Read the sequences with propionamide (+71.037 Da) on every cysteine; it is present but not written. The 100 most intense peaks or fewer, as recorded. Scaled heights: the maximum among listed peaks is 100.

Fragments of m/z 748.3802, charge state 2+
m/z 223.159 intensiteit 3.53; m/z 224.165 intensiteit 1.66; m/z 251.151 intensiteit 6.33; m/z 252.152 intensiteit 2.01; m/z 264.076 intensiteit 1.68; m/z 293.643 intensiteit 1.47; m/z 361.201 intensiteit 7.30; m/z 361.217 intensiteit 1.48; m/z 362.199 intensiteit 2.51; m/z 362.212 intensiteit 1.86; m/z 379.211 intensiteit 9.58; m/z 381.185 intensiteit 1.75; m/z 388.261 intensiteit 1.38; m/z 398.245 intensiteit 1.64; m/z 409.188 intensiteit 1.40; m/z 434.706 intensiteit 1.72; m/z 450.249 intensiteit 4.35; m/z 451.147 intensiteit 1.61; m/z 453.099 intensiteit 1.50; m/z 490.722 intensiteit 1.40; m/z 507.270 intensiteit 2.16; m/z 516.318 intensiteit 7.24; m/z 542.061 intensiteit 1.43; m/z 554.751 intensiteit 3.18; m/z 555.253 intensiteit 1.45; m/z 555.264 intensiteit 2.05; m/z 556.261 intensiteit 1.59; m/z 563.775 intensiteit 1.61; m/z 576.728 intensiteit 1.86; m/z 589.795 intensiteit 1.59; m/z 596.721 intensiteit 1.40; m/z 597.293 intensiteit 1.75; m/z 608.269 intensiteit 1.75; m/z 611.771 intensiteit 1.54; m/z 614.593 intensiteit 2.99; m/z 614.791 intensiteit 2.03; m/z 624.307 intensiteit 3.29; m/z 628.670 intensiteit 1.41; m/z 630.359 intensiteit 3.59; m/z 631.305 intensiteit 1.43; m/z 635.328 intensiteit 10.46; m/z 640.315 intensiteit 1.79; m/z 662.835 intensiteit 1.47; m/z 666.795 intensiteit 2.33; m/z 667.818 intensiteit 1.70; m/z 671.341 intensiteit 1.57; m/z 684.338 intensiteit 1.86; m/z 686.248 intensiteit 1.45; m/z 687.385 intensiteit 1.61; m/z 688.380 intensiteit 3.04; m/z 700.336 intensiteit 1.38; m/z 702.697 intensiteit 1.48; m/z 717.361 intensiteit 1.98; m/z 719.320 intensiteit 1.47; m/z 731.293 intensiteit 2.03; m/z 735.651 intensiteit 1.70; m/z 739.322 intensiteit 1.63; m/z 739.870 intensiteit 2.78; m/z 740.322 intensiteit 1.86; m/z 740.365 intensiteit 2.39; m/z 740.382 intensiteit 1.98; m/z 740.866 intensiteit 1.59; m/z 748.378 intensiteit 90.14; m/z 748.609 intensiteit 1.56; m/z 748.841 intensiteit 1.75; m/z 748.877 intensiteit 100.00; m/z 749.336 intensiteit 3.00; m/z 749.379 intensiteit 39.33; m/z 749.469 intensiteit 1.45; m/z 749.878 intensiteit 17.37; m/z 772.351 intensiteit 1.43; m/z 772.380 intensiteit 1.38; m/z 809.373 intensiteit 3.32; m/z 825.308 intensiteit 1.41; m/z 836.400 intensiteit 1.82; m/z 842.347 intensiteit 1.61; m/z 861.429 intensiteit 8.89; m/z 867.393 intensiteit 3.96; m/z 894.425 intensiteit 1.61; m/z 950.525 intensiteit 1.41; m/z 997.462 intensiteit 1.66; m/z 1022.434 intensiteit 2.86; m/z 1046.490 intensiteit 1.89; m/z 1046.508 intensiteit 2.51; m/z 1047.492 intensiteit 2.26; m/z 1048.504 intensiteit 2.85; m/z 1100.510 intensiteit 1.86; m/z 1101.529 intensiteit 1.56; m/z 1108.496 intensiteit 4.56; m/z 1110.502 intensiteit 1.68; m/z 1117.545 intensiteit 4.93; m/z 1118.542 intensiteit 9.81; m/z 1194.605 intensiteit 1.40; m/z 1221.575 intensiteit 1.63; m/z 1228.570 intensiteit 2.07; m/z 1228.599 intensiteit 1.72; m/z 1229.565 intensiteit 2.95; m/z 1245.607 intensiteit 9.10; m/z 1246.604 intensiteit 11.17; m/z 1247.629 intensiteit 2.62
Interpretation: HIQAGQCGNQIGAK
Est. probability: 0.50
Alternatives: HLQAGQCGNQIGAK [0.50]
These differ only by I and L, which have the same mass.
Marked peaks (first sequence):
223.159 a2
251.151 b2
252.152 b2 iso1
361.201 b3-H2O
379.211 b3
388.261 y4
450.249 b4
490.722 b9^2
507.270 b5
516.318 y5
554.751 b10^2
555.253 b10^2 iso1
614.791 y12-NH3^2
630.359 y6
635.328 b6
671.341 y13-NH3^2
687.385 y7
739.870 prec-NH3^2
740.365 prec-NH3^2 iso1
740.866 prec-NH3^2 iso2
748.378 prec^2
748.877 prec^2 iso1
749.379 prec^2 iso2
749.878 prec^2 iso3
809.373 b7
861.429 y8
1046.508 y10
1100.510 y11-NH3
1108.496 b10
1117.545 y11
1221.575 b11
1228.570 y12-NH3
1229.565 y12-NH3 iso1
1245.607 y12
1246.604 y12 iso1

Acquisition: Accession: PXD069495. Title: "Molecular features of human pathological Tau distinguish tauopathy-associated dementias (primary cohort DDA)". Sample organism: Homo sapiens. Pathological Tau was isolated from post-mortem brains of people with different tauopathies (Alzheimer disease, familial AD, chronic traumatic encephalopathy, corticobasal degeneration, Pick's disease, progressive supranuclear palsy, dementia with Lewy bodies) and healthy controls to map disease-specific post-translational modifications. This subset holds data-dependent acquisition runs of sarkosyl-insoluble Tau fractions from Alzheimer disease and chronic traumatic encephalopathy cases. The sample: material: cerebral cortex; clinical group: Alzheimer disease; extract: sarkosyl-insoluble fraction. enzyme=trypsin. The mass spectrometer used for acquisition was timsTOF Pro.